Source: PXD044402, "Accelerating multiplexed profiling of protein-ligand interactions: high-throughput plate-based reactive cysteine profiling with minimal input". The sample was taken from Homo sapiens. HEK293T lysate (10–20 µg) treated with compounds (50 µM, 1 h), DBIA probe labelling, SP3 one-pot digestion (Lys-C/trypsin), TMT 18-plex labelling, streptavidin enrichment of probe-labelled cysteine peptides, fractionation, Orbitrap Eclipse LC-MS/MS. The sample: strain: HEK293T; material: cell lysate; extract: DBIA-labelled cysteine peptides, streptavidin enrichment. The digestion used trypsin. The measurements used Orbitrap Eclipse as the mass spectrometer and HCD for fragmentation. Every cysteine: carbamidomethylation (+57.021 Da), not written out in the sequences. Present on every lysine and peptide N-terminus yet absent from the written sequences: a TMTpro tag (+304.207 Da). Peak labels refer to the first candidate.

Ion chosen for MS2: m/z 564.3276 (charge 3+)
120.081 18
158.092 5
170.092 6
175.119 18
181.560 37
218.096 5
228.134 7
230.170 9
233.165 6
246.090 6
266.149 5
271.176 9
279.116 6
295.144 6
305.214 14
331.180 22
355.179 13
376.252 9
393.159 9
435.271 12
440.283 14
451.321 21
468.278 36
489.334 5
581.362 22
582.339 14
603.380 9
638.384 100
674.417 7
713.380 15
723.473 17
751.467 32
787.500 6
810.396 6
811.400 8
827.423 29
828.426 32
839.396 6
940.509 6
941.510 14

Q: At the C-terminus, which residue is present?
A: R, arginine.

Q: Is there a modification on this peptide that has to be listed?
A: No modification to report.

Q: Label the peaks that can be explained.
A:
m/z 120.08: Imm-F
m/z 158.09: y1-NH3
m/z 175.12: y1
m/z 218.10: int. NM-CO
m/z 228.13: int. IN
m/z 246.09: int. NM
m/z 271.18: y2-NH3
m/z 279.12: int. MF
m/z 295.14: int. FF
m/z 305.21: tag ion
m/z 393.16: int. NMF
m/z 435.27: y3
m/z 440.28: a1
m/z 468.28: b1
m/z 581.36: b2
m/z 582.34: y4
m/z 638.38: b3
m/z 713.38: y5
m/z 723.47: a4
m/z 751.47: b4
m/z 810.40: y6-NH3
m/z 827.42: y6
m/z 940.51: y7

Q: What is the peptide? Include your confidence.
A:
- YLGIINMFFIR	0.99

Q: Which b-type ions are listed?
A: b1, b2, b3 and b4.

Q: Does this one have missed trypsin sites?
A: There are none.